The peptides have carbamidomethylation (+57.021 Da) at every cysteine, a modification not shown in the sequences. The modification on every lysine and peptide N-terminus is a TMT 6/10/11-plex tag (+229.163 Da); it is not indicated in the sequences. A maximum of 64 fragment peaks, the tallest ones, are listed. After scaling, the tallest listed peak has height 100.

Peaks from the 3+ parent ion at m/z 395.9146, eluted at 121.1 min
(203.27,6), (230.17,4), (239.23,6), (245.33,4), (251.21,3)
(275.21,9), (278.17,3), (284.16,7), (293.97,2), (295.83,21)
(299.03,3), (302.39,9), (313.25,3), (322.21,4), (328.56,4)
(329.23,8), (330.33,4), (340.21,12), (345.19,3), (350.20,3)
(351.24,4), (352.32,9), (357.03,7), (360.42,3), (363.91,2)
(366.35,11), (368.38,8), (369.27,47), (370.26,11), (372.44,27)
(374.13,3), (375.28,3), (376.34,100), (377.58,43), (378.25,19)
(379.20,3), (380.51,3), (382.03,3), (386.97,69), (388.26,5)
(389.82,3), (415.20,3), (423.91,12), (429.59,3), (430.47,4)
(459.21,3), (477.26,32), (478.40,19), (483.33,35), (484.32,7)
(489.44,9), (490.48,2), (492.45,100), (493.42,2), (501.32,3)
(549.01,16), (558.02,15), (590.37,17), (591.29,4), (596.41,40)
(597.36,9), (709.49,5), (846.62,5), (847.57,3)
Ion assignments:
m/z 492.45: b7²⁺
m/z 596.41: b4
m/z 483.33: b3
m/z 477.26: y4
m/z 295.83: y5²⁺
m/z 590.37: y5
m/z 549.01: b8²⁺
m/z 340.21: y3
m/z 423.91: b6²⁺
m/z 366.35: b8³⁺
m/z 352.32: y6²⁺
m/z 597.36: b4 iso1
m/z 329.23: b1
m/z 484.32: b3 iso1
m/z 239.23: y4²⁺
m/z 203.27: y2
m/z 846.62: b6
m/z 709.49: b5
m/z 591.29: y5 iso1
m/z 322.21: y3-H2O
m/z 847.57: b6 iso1
Ranking:
#1 VPGLLHHLA	confident, 99%
Mods: only the fixed ones
Elemental formula: C53[13C]4H93N14[15N]O12
Calculated mass: 1184.7233 Da
Error: -1.1 ppm
Share of listed intensity explained: 43%
Bond coverage: 7 of 8
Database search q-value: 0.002
Order not fixed by the main ion series: P2-G3

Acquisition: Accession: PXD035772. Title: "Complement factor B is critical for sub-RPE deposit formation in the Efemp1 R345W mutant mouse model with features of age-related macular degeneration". Taxonomy: Mus musculus. The study tests whether alternative complement pathway factor B (Cfb) is needed for sub-RPE deposit formation in Efemp1 R345W knock-in mice, a model with features of age-related macular degeneration. Eye proteomes from aged mice of different genotypes were compared by TMT11 multiplexed quantitative proteomics. All runs are fractions of one pooled labelled sample. Protease used: trypsin. Run on Orbitrap Fusion Lumos, fragmented with CID. The fragment scans are low resolution (about ±0.5 m/z).